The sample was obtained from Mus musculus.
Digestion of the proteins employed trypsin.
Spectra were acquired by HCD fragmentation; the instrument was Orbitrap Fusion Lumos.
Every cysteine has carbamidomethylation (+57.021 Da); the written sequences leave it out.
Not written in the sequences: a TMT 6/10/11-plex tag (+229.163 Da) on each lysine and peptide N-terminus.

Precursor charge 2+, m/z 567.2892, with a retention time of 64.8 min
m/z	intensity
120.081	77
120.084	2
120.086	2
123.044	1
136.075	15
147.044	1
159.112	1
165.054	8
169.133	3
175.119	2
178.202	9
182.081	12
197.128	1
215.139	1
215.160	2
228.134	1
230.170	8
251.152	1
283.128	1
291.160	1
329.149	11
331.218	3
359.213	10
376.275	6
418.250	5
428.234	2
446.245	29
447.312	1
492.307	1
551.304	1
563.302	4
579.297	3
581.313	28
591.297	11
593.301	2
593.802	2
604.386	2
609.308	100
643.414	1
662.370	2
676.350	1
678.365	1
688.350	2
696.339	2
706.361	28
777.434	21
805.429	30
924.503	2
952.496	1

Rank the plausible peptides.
{"ESYPVFY": "99%"}

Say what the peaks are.
182.081 y1, 329.149 y2, 359.213 b1, 446.245 b2, 609.308 b3, 706.361 b4, 805.429 b5, 952.496 b6, 428.234 b2-H2O, 591.297 b3-H2O, 688.350 b4-H2O, 331.218 a1, 418.250 a2, 581.313 a3, 678.365 a4, 777.434 a5, 924.503 a6, 169.133 int. PV-CO, 197.128 int. PV, 120.081 immonium F, 136.075 immonium Y, 230.170 cleaved tag

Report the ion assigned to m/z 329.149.
The peak at m/z 329.149 is the ion y2, which here means the last 2 residues (FY), charge 1+.

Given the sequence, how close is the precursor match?
That is an error of -0.5 ppm, since the calculated m/z is 567.2895.